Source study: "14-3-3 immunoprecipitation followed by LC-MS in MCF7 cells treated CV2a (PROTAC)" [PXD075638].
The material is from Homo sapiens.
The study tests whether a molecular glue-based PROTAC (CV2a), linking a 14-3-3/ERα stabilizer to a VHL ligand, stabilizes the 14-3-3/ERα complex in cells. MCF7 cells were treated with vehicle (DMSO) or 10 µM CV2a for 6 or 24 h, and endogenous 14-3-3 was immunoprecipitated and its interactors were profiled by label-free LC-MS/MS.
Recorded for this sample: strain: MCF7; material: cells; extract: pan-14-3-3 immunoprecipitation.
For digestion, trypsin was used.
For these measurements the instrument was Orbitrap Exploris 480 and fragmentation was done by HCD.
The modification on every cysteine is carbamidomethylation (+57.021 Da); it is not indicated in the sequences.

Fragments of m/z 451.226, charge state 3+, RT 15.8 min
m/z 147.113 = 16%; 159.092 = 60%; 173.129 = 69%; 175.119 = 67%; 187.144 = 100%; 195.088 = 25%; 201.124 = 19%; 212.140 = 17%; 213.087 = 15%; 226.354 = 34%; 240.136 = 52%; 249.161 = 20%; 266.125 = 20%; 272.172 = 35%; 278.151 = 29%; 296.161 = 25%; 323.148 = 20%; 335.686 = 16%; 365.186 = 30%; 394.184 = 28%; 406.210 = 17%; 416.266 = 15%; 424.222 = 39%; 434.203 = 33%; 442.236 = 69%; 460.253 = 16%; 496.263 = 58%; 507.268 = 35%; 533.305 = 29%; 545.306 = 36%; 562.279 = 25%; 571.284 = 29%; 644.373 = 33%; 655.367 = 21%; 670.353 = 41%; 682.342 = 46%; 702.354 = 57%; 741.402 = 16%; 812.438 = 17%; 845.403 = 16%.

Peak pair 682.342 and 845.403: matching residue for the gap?
A gap of 163.061 fits tyrosine (Y), residue mass 163.063.

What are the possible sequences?
HQQLYWSHPR (confident)

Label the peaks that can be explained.
175.119 = y1, 272.172 = y2, 496.263 = y4, 682.342 = y5, 845.403 = y6, 266.125 = b2, 394.184 = b3, 507.268 = b4, 159.092 = imm. W

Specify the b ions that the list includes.
b2, b3 and b4.

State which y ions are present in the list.
y1, y2, y4, y5 and y6.

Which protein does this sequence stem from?
Small ribosomal subunit protein uS14 (RPS29, P62273), residues 3 to 12.